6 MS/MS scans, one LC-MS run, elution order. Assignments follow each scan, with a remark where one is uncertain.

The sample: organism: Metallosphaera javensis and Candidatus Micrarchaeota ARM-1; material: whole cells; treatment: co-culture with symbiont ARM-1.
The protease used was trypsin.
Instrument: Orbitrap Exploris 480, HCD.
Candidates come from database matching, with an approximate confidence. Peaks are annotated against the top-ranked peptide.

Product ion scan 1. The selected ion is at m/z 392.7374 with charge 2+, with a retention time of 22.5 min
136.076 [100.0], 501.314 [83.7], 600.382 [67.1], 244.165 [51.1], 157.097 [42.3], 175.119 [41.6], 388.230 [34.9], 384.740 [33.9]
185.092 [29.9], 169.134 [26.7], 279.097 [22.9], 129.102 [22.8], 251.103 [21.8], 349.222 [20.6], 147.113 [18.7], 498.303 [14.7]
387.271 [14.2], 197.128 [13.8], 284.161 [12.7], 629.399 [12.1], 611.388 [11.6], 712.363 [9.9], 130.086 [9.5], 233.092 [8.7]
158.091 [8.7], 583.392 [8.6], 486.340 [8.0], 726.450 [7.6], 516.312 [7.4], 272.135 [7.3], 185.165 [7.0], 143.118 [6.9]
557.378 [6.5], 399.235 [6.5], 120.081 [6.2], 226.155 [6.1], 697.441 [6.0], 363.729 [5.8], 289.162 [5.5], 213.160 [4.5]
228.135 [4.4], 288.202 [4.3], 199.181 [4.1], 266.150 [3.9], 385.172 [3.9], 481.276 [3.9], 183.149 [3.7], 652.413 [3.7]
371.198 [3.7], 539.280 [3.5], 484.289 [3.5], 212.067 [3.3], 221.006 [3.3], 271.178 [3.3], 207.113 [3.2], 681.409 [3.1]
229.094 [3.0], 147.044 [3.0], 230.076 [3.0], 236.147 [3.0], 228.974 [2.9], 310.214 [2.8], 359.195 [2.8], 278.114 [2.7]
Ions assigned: {"y1 +R": 175.12, "y2 +N": 289.16, "y3 +V": 388.23, "y4 +L": 501.31, "y5 +V": 600.38, "y6 +P": 697.44, "y6 2+": 349.22, "b2 +SP": 185.09, "b3 +V": 284.16, "y1-NH3": 158.09, "y2-NH3": 272.14, "y4-NH3": 484.29, "b3-H2O": 266.15, "a2": 157.10, "int PV-CO": 169.13, "int VL-CO": 185.17, "int PV": 197.13, "int VL": 213.16, "int PVL": 310.21}
Sequence: SPVLVNR, probability 95%
Elemental formula: C34H61N11O10; Backbone bonds with an ion: 6 of 6; Neutral mass: 783.460 Da; Residues the ladder does not order: none

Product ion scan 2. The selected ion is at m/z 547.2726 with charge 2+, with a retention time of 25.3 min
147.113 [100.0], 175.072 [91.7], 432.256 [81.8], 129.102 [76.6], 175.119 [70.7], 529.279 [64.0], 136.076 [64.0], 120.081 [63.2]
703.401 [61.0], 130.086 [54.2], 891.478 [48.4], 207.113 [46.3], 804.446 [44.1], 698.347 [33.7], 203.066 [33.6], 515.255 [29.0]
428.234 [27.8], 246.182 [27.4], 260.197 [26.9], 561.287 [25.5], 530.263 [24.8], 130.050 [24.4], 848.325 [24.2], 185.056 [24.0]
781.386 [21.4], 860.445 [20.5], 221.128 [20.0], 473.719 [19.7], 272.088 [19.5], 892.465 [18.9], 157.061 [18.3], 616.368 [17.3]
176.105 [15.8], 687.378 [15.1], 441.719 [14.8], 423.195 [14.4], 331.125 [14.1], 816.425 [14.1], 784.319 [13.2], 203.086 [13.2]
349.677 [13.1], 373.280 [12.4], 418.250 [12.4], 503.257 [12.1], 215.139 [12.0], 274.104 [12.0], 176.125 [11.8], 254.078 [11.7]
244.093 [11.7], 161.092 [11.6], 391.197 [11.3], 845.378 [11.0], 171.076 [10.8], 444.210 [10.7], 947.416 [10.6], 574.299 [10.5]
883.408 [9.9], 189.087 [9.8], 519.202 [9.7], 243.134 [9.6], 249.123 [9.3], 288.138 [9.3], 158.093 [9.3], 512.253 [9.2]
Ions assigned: {"y1 +K": 147.11, "y2 +I": 260.20, "y3 +I": 373.28, "y5 +NE": 616.37, "y6 +S": 703.40, "y7 +T": 804.45, "y8 +S": 891.48, "b2 +DS": 203.07, "y1-H2O": 129.10, "y1-NH3": 130.09, "b2-H2O": 185.06, "b3-H2O": 272.09, "a2": 175.07, "int SNE": 331.13, "int SNEI": 444.21}
Sequence: DSSTSNEIIK, probability 99%
Elemental formula: C44H76N12O20; Backbone bonds with an ion: 7 of 9; Neutral mass: 1092.531 Da; Residues the ladder does not order: D1-S2, N6-E7

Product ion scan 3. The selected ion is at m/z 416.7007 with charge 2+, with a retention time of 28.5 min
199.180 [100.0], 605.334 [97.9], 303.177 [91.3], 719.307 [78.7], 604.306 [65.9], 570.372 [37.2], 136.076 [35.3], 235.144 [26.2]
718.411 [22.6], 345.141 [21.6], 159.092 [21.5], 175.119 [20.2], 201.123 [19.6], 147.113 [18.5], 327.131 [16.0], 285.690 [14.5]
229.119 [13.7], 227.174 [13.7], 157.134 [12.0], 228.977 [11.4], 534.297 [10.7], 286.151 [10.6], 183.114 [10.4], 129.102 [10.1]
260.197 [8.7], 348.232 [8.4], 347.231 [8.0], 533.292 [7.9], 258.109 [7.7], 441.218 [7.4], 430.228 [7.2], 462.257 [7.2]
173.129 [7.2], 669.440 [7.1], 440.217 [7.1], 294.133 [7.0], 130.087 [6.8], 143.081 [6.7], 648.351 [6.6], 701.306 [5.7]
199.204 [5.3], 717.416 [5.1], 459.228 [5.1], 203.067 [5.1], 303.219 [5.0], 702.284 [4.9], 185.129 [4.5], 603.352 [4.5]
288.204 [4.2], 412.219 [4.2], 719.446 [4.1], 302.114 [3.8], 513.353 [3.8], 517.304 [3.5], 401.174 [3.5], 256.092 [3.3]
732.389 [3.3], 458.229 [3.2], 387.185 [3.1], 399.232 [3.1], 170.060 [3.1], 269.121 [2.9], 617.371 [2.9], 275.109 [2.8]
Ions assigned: none
Sequence: not identified
Neutral mass: 831.387 Da

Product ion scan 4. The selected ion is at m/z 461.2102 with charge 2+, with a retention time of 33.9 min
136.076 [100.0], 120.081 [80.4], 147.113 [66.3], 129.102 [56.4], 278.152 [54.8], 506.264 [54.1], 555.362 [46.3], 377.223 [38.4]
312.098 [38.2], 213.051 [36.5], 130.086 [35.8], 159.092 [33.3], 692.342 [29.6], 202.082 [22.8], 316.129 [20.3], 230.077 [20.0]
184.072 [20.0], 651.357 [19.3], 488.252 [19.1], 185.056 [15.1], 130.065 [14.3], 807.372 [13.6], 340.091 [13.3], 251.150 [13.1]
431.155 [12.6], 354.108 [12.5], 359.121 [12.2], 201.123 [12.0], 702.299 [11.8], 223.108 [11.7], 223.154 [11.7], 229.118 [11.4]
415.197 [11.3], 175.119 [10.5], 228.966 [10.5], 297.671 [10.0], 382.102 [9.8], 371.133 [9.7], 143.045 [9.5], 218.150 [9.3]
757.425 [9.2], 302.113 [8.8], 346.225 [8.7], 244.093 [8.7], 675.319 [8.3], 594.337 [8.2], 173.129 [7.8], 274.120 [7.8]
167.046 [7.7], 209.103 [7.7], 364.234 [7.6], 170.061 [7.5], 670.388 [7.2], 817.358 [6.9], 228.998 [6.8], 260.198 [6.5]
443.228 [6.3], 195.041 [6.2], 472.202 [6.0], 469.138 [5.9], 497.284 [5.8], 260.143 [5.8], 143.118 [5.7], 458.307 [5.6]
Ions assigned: none
Sequence: unassigned
Neutral mass: 920.406 Da

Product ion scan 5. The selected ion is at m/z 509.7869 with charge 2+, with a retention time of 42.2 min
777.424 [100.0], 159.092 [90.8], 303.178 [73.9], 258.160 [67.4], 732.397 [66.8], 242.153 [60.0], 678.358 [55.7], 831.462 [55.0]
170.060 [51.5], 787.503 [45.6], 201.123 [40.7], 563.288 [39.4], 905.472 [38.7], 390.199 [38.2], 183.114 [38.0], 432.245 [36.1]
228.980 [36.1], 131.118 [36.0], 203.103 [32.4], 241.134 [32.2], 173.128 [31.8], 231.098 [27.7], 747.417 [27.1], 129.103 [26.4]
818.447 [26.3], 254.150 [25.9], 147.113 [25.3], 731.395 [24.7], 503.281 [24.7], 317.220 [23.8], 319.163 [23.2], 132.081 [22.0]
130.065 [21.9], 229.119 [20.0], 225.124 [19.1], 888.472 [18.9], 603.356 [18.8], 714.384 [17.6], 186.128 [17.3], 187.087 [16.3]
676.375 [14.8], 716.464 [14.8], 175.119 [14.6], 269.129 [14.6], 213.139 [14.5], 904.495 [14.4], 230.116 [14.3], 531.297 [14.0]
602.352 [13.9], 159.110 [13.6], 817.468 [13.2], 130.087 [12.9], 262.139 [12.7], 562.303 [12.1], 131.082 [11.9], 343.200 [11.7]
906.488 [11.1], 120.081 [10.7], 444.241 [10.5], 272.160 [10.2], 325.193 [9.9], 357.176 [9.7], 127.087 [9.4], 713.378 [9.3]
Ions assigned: {"y1 +R": 175.12, "y2 +Q": 303.18, "y4 +LD": 531.30, "y5 +F": 678.36, "y6 +V": 777.42, "y7 +Q": 905.47, "b2 +LQ": 242.15, "y7-NH3": 888.47, "y7-H2O 2+": 444.24, "b2-NH3": 225.12, "int LDQ": 357.18, "immonium F": 120.08}
Sequence: LQVFLDQR, probability 95%
Elemental formula: C46H75N13O13; Backbone bonds with an ion: 6 of 7; Neutral mass: 1017.559 Da; Residues the ladder does not order: L5-D6
Another precursor seems to contribute: WVEVLAGDK (2+, m/z 508.77): y1 147.11, y2 262.14, y3 319.16, y4 390.20, y5 503.28, y6 602.35, y7 731.40

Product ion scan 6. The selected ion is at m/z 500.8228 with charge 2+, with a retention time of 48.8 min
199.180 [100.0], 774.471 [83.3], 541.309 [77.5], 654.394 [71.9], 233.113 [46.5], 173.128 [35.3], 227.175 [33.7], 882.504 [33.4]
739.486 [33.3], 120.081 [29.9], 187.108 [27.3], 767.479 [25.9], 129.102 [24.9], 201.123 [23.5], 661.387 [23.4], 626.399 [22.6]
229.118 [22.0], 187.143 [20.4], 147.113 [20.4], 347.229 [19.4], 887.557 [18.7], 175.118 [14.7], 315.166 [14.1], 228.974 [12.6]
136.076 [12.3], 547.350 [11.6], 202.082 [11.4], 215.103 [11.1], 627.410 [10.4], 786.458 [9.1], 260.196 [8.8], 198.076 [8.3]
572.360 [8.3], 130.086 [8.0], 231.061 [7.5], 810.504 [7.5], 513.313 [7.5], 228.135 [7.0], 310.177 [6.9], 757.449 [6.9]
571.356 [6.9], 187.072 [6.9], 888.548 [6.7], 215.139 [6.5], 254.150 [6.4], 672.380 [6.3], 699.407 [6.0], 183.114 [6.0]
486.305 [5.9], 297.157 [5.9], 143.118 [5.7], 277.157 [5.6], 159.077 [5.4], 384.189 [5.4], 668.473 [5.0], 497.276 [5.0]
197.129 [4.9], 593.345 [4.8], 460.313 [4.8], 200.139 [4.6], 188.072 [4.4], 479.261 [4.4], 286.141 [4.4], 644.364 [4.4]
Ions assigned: {"y1 +K": 147.11, "y2 +L": 260.20, "y3 +S": 347.23, "y4 +I": 460.31, "y5 +S": 547.35, "y6 +N": 661.39, "y7 +L": 774.47, "y8 +I": 887.56, "b2 +II": 227.18, "y1-H2O": 129.10, "y1-NH3": 130.09, "y6-NH3": 644.36, "y7-NH3": 757.45, "a2": 199.18, "int LNS-H2O": 297.16, "int LNS": 315.17}
Sequence: IILNSISLK, probability 99%
Elemental formula: C46H85N11O13; Backbone bonds with an ion: 8 of 8; Neutral mass: 999.631 Da; Residues the ladder does not order: none